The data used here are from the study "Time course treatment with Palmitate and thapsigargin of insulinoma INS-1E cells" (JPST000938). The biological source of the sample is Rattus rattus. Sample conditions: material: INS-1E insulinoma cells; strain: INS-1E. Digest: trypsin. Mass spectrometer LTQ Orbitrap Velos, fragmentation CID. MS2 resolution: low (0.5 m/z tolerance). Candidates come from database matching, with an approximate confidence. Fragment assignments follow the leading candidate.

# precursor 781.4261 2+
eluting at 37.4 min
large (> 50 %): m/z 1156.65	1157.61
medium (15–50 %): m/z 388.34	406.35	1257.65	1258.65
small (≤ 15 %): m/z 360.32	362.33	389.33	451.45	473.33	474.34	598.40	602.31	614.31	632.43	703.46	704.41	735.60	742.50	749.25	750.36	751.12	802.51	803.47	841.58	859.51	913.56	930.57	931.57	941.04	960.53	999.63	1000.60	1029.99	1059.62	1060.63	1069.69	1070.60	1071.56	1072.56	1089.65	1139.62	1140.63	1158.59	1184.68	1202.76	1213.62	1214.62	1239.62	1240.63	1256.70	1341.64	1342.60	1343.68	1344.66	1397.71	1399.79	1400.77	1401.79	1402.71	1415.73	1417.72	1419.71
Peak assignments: 360.32 y3; 473.33 y4; 602.31 y5; 703.46 y6; 802.51 y7; 930.57 y8; 1059.62 y9; 1156.65 y10; 406.35 b1; 632.43 b3; 859.51 b5; 1089.65 b7; 1202.76 b8; 913.56 y8-NH3; 1139.62 y10-NH3; 742.50 b4-H2O; 841.58 b5-H2O; 1071.56 b7-H2O; 1184.68 b8-H2O; 1256.70 b9-NH3; 474.34 y4 13C; 704.41 y6 13C; 803.47 y7 13C; 931.57 y8 13C; 1060.63 y9 13C; 1140.63 y10-NH3 13C; 1157.61 y10 13C
Candidate: [iTRAQ8plex]-TPEQVTEIANR
ID confidence: firm
Could also be: none found
Modifications: an iTRAQ 8-plex tag on the N-terminus; Calculated monoisotopic mass: 1560.8414 Da; Mass error: -2.4 ppm; Intensity explained: 62%; Cleavages seen: 8 of 10; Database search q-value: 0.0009; Observed mass: 1560.838 Da; Order not shown by the fragments: A9-R11